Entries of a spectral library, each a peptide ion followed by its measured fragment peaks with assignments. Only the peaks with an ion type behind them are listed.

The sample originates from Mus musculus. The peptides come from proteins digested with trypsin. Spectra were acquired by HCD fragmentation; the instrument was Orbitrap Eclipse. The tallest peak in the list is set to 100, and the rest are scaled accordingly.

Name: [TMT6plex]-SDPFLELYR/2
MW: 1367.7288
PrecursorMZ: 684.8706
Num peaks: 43
112.087 2 imm R-NH3
120.081 10 imm F
136.076 16 imm Y
158.092 6 y(1)-NH3
175.119 27 y(1)
215.139 3 int. LE-CO
217.133 8 int. PF-CO
230.170 26 whole tag
233.165 2 int. FL-CO
243.134 6 int. LE
245.128 14 int. PF
249.160 5 int. LY-CO
261.160 2 int. FL
277.155 2 int. LY
289.207 5 a(1)
317.202 9 b(1)
321.156 11 y(2)-NH3
338.182 5 y(2)
356.218 3 int. LEL
358.212 9 int. PFL
360.155 3 int. DPF
390.202 2 int. FLE
414.218 3 b(2)-H2O
432.229 62 b(2)
434.240 3 y(3)-NH3
451.266 14 y(3)
487.255 14 int. PFLE
529.281 9 b(3)
580.308 3 y(4)
600.339 4 int. PFLEL
648.355 9 a(4)
676.350 30 b(4)
693.392 3 y(5)
761.438 7 a(5)
789.434 15 b(5)
840.460 2 y(6)
890.480 5 a(6)
918.475 26 b(6)
919.499 2 y(7)-H2O
920.487 5 y(7)-NH3
937.512 100 y(7)
1031.559 5 b(7)
1052.538 2 y(8)
Chance of being right: 99%